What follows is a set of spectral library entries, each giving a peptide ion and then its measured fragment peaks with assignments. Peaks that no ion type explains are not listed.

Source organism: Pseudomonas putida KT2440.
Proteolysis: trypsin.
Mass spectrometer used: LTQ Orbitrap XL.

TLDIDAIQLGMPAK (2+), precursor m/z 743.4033
129.102 4 y1-H2O
147.112 7 y1
187.143 100 a2
201.124 11 y2-NH3
215.139 32 b2
229.119 4 int. LD
315.202 48 y3
330.165 55 b3
446.241 6 y4
503.264 17 y5
616.349 10 y6
727.379 6 y7-NH3
857.493 9 y8
928.520 11 y9
1043.554 33 y10
1156.639 8 y11
1271.666 33 y12
Posterior probability: 99%